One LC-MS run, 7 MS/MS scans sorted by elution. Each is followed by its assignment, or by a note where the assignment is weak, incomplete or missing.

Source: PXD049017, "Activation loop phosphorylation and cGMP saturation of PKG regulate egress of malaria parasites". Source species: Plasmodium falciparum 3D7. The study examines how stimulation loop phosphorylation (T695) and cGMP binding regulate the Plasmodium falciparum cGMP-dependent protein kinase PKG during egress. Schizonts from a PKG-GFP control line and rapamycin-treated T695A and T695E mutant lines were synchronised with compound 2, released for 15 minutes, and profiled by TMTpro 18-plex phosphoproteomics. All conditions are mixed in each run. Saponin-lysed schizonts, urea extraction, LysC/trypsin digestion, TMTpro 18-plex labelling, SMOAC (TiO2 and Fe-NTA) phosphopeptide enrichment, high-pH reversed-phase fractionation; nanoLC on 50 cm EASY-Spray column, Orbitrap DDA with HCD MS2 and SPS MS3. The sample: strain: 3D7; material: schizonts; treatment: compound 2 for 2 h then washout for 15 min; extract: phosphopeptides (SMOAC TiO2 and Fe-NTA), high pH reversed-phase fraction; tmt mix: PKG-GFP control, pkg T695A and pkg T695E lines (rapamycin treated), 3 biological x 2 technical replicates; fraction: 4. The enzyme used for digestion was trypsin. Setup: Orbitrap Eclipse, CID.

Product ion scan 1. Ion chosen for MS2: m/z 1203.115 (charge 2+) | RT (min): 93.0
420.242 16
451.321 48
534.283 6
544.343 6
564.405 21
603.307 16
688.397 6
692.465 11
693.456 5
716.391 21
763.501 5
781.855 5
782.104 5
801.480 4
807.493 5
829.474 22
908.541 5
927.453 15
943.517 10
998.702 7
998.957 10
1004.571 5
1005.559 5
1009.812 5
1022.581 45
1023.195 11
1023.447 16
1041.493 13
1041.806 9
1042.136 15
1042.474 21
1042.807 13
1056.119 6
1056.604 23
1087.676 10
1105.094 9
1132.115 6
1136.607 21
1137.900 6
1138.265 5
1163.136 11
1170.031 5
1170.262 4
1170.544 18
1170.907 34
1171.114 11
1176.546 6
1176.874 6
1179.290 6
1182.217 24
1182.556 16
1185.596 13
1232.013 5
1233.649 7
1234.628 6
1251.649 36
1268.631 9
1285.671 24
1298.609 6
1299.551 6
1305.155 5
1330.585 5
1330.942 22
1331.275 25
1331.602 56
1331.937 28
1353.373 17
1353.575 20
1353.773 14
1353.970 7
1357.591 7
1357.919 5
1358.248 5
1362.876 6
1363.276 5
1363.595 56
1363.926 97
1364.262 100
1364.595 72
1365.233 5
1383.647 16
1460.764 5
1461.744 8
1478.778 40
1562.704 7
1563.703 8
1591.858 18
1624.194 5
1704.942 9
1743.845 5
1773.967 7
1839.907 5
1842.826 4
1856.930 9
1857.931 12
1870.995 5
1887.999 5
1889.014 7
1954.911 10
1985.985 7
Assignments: 451.321 = y1, 564.405 = y2, 693.456 = y3, 807.493 = y4, 908.541 = y5, 1022.581 = y6, 1251.649 = y8, 1478.778 = y10, 1591.858 = y11, 1704.942 = y12, 1985.985 = y14, 420.242 = b1, 534.283 = b2, 927.453 = b5, 1041.493 = b6, 1268.631 = b8, 1383.647 = b9, 1954.911 = b14, 1004.571 = y6-H2O, 1005.559 = y6-NH3, 1233.649 = y8-H2O, 1234.628 = y8-NH3, 1460.764 = y10-H2O, 1461.744 = y10-NH3, 1773.967 = y13-H3PO4, 1887.999 = y14-H3PO4, 603.307 = b3-H3PO4, 716.391 = b4-H3PO4, 829.474 = b5-H3PO4, 943.517 = b6-H3PO4, 1056.604 = b7-H3PO4, 1285.671 = b9-H3PO4, 1743.845 = b13-H3PO4, 1856.930 = b14-H3PO4, 1857.931 = b14-H3PO4 isotope, 1889.014 = y14-H3PO4 isotope
Possible sequences:
- [+304.2071]-DNS[+79.9663]IININDNTNEIK[+304.2071] (confidence 99%)
Modifications: a TMTpro tag on the N-terminus, phosphorylation on S3 and a TMTpro tag on K15
Chemical formula: C86[13C]14H168N23[15N]4O38P

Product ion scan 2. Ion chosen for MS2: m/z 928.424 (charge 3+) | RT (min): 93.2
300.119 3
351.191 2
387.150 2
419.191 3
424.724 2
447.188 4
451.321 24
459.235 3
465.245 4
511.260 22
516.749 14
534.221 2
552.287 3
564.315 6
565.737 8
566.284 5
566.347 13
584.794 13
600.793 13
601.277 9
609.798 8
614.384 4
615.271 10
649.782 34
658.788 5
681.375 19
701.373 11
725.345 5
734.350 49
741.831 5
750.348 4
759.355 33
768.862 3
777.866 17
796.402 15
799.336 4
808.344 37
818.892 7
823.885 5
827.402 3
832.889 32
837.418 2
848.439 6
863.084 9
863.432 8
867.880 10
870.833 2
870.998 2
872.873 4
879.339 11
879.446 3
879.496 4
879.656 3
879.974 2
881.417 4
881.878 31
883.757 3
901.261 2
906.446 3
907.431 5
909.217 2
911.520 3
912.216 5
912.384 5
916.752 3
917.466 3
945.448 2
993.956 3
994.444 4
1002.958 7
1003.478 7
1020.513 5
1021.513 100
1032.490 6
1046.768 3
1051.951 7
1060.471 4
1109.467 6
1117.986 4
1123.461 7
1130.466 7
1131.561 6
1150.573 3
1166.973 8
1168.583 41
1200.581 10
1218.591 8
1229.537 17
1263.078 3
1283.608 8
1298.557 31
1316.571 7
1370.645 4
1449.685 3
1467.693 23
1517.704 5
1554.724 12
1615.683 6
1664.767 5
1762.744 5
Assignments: 451.321 = y1, 566.347 = y2, 681.375 = y3, 796.402 = y4, 1021.513 = y6, 511.260 = y6++, 1168.583 = y7, 584.794 = y7++, 1283.608 = y8, 1370.645 = y9, 1467.693 = y10, 734.350 = y10++, 1554.724 = y11, 777.866 = y11++, 827.402 = y12++, 465.245 = b1, 564.315 = b2, 701.373 = b3, 351.191 = b3++, 848.439 = b4, 424.724 = b4++, 1130.466 = b6, 565.737 = b6++, 1229.537 = b7, 615.271 = b7++, 1316.571 = b8, 658.788 = b8++, 1615.683 = b11, 808.344 = b11++, 1762.744 = b12, 881.878 = b12++, 1051.951 = b15++, 1109.467 = b16++, 1166.973 = b17++, 906.446 = y5-H2O, 907.431 = y5-NH3, 1150.573 = y7-H2O, 1449.685 = y10-H2O, 725.345 = y10-H2O++, 768.862 = y11-H2O++, 818.892 = y12-NH3++, 917.466 = b5-H3PO4, 459.235 = b5-H3PO4++, 1032.490 = b6-H3PO4, 516.749 = b6-H3PO4++, 1131.561 = b7-H3PO4, 566.284 = b7-H3PO4++, 1218.591 = b8-H3PO4, 1298.557 = b8-H2O, 609.798 = b8-H3PO4++, 649.782 = b8-H2O++, 741.831 = b10-H2O++, 1517.704 = b11-H3PO4, 759.355 = b11-H3PO4++, 799.336 = b11-H2O++, 1664.767 = b12-H3PO4, 832.889 = b12-H3PO4++, 872.873 = b12-H2O++, 881.417 = b13-H3PO4++, 945.448 = b14-H3PO4++, 1002.958 = b15-H3PO4++, 1060.471 = b16-H3PO4++, 1117.986 = b17-H3PO4++, 300.119 = int(PSD), 387.150 = int(SPSD), 447.188 = int(PSDF)
Possible sequences:
- [+304.2071]-C[+57.0215]VHFS[+79.9663]DVSPSDFPQDDDK[+304.2071] (confidence 99%)
Modifications: a TMTpro tag on the N-terminus, carbamidomethylation on C1, phosphorylation on S5 and a TMTpro tag on K18
Chemical formula: C105[13C]14H178N25[15N]4O43PS

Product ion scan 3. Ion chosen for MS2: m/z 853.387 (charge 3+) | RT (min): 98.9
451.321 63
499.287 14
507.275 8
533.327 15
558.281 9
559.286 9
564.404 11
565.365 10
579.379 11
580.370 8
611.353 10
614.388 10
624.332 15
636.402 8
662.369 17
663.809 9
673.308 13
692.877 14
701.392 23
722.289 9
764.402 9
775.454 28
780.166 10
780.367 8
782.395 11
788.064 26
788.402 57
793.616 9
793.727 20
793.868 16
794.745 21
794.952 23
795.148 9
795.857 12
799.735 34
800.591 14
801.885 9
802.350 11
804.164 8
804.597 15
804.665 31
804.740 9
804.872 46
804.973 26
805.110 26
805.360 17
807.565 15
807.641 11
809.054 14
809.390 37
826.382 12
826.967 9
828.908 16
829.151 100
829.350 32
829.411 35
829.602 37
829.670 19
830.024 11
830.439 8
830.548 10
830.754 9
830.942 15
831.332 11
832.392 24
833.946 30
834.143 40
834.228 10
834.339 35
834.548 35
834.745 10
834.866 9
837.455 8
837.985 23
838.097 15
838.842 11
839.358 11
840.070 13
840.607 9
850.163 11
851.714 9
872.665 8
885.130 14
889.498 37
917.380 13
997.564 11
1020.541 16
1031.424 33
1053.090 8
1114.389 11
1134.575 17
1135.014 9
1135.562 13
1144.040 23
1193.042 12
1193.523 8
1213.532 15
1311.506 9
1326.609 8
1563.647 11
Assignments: 558.281 = y4, 673.308 = y5, 802.350 = y6, 917.380 = y7, 1031.424 = y8, 1311.506 = y10, 533.327 = b2, 662.369 = b3, 775.454 = b4, 889.498 = b5, 1020.541 = b6, 1134.575 = b7, 1213.532 = y10-H3PO4, 1326.609 = y11-H3PO4, 663.809 = y11-H3PO4++
Possible sequences:
- [+304.2071]-IDELNMNLS[+79.9663]INDEDM[+15.9949]HVR (confidence 90%)
Modifications: a TMTpro tag on the N-terminus, phosphorylation on S9 and oxidation on M15
Chemical formula: C96[13C]7H170N27[15N]2O40PS2

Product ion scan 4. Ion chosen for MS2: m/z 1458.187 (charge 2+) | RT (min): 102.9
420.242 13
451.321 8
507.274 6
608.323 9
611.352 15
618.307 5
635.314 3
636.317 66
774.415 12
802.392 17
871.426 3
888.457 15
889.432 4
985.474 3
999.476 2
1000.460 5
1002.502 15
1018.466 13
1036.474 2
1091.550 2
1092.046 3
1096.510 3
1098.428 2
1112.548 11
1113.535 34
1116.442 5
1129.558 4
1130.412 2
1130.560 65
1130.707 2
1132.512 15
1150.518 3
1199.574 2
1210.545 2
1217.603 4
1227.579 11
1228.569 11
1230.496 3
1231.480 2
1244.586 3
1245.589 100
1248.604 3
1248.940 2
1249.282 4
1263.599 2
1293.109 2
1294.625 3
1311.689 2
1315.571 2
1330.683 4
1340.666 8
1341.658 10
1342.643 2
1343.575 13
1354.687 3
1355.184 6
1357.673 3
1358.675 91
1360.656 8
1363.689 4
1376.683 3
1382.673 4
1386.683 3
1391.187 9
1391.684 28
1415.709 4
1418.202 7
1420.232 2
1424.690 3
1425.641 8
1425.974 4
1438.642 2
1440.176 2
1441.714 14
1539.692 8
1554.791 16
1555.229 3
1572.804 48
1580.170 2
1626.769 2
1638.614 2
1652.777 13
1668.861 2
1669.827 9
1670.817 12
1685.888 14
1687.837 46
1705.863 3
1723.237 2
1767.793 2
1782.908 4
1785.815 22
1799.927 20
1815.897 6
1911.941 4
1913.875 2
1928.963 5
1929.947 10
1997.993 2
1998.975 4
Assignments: 451.321 = y1, 611.352 = y2, 774.415 = y3, 888.457 = y4, 1002.502 = y5, 1130.560 = y6, 1245.589 = y7, 1358.675 = y8, 1572.804 = y10, 1685.888 = y11, 1799.927 = y12, 1928.963 = y13, 420.242 = b1, 507.274 = b2, 636.317 = b3, 1116.442 = b7, 1230.496 = b8, 1343.575 = b9, 1785.815 = b13, 1913.875 = b14, 871.426 = y4-NH3, 985.474 = y5-NH3, 1113.535 = y6-NH3, 1227.579 = y7-H2O, 1228.569 = y7-NH3, 1340.666 = y8-H2O, 1441.714 = y9-H2O, 1554.791 = y10-H2O, 1668.861 = y11-NH3, 1782.908 = y12-NH3, 1911.941 = y13-NH3, 1997.993 = y14-H2O, 1998.975 = y14-NH3, 1091.550 = y16-H3PO4++, 1199.574 = y18-H3PO4++, 618.307 = b3-H2O, 802.392 = b5-H3PO4, 889.432 = b6-H3PO4, 1018.466 = b7-H3PO4, 1098.428 = b7-H2O, 1132.512 = b8-H3PO4, 1438.642 = b10-H2O, 1539.692 = b11-H2O, 1652.777 = b12-H2O, 1687.837 = b13-H3PO4, 1767.793 = b13-H2O, 1815.897 = b14-H3PO4, 1929.947 = b15-H3PO4, 608.323 = a3, 1315.571 = a9, 1092.046 = y16-H3PO4++ isotope
Possible sequences:
- [+304.2071]-DSEPS[+79.9663]SENLLTLDQNNYC[+57.0215]K[+304.2071] (confidence 85%)
- [+304.2071]-DSEPSS[+79.9663]ENLLTLDQNNYC[+57.0215]K[+304.2071] (confidence 15%)
Modifications: a TMTpro tag on the N-terminus, phosphorylation on S5, carbamidomethylation on C18 and a TMTpro tag on K19
Chemical formula: C107[13C]14H194N27[15N]4O47PS

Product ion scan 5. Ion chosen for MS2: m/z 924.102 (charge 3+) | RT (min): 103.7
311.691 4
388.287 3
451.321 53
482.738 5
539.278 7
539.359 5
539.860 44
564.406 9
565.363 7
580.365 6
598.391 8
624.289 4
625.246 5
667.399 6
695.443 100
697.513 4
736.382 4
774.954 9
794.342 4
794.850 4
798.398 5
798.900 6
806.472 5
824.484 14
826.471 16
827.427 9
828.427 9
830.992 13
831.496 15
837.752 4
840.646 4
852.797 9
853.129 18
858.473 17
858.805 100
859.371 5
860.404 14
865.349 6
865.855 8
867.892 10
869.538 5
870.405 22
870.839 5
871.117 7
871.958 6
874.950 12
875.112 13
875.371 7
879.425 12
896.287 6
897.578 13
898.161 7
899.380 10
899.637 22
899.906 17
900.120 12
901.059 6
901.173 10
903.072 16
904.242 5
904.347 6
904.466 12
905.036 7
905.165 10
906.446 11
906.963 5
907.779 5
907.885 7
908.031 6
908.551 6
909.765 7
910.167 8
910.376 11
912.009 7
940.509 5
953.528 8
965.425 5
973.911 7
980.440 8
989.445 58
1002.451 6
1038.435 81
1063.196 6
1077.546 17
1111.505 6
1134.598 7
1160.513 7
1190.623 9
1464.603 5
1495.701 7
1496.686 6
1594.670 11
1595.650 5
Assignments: 451.321 = y1, 598.391 = y2, 695.443 = y3, 824.484 = y4, 953.528 = y5, 736.382 = b3, 482.738 = b5++, 1077.546 = b6, 539.278 = b6++, 1190.623 = b7, 794.342 = b10++, 973.911 = b13++, 1038.435 = b14++, 1160.513 = b16++, 806.472 = y4-H2O, 798.398 = y11-H3PO4++, 860.404 = b12-H3PO4++, 989.445 = b14-H3PO4++, 1111.505 = b16-H3PO4++, 794.850 = b10++ isotope, 798.900 = y11-H3PO4++ isotope
Possible sequences:
- [+304.2071]-HMYNNILS[+79.9663]DDTEEEPFK[+304.2071] (confidence 80%)
- [+304.2071]-HMYNNILSDDT[+79.9663]EEEPFK[+304.2071] (confidence 20%)

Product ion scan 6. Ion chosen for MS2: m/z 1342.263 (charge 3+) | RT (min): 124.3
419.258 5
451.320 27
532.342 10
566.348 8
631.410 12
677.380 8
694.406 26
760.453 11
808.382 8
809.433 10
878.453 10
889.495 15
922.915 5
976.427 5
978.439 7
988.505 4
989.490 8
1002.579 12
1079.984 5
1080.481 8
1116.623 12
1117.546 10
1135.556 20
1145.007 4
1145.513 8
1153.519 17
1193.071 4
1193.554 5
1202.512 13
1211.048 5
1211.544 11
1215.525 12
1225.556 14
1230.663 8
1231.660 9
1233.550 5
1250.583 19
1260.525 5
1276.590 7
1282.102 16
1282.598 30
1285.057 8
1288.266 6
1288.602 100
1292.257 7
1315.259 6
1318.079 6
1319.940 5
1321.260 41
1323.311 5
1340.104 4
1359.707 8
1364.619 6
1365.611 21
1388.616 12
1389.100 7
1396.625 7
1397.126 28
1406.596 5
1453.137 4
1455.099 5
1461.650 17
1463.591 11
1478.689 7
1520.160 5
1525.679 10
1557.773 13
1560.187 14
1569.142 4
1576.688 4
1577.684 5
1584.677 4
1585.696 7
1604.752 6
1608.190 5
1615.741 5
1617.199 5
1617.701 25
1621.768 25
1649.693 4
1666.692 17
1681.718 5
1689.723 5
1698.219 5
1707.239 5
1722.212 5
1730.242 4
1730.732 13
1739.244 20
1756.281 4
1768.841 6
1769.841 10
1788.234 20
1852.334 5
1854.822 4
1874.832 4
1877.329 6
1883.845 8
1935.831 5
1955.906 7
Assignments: 451.320 = y1, 566.348 = y2, 694.406 = y3, 809.433 = y4, 976.427 = y5, 1463.591 = y9, 1202.512 = y16++, 419.258 = b1, 532.342 = b2, 631.410 = b3, 760.453 = b4, 889.495 = b5, 1002.579 = b6, 1116.623 = b7, 1230.663 = b8, 1359.707 = b9, 1621.768 = b11, 1768.841 = b12, 1396.625 = b20++, 677.380 = y3-NH3, 878.453 = y5-H3PO4, 1135.556 = y7-H3PO4, 1215.525 = y7-H2O, 1250.583 = y8-H3PO4, 1365.611 = y9-H3PO4, 1478.689 = y10-H3PO4, 1615.741 = y11-H3PO4, 808.382 = y11-H3PO4++, 922.915 = y13-H3PO4++, 1079.984 = y15-H3PO4++, 1153.519 = y16-H3PO4++, 1698.219 = y25-H3PO4++, 1557.773 = b11-CH4SO, 1604.752 = b11-NH3, 1617.199 = b24-H3PO4++, 1080.481 = y15-H3PO4++ isotope, 1231.660 = b8 isotope, 1769.841 = b12 isotope
Possible sequences:
- [+304.2071]-NIVEELNNEM[+15.9949]DFWQNDHIDDEQS[+79.9663]DQDK[+304.2071] (confidence 99%)
Modifications: a TMTpro tag on the N-terminus, oxidation on M10, phosphorylation on S23 and a TMTpro tag on K27
Chemical formula: C154[13C]14H253N40[15N]4O66PS

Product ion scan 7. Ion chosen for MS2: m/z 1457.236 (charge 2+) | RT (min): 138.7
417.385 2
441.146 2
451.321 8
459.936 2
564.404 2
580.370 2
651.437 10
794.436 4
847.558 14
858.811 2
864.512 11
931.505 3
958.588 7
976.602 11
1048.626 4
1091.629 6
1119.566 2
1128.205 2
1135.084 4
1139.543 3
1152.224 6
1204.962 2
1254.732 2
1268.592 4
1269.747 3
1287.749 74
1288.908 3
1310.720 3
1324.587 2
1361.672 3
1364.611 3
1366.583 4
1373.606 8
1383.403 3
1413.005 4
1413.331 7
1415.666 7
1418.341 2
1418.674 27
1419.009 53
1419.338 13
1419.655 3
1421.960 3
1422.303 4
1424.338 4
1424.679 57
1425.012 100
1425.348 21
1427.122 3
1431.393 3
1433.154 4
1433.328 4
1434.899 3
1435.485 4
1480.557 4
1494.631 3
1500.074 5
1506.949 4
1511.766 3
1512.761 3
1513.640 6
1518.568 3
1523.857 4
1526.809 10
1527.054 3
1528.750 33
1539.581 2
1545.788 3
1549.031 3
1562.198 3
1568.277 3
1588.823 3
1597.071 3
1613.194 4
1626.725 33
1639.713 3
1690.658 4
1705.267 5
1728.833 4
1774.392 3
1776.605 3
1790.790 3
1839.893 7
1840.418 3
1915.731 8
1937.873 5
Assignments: 451.321 = y1, 564.404 = y2, 651.437 = y3, 847.558 = y5, 976.602 = y6, 1091.629 = y7, 1287.749 = y9, 1366.583 = b9, 1513.640 = b10, 1626.725 = b11, 1937.873 = b14, 958.588 = y6-H2O, 1269.747 = y9-H2O, 794.436 = b5-H3PO4, 1268.592 = b9-H3PO4, 1415.666 = b10-H3PO4, 1528.750 = b11-H3PO4, 1839.893 = b14-H3PO4
Possible sequences:
- [+304.2071]-SVSFS[+79.9663]SEEEFIPVDEPVSLK[+304.2071] (confidence 50%)
- [+304.2071]-SVSFSS[+79.9663]EEEFIPVDEPVSLK[+304.2071] (confidence 20%)
- [+304.2071]-SVS[+79.9663]FSSEEEFIPVDEPVSLK[+304.2071] (confidence 15%)
- [+304.2071]-S[+79.9663]VSFSSEEEFIPVDEPVSLK[+304.2071] (confidence 10%)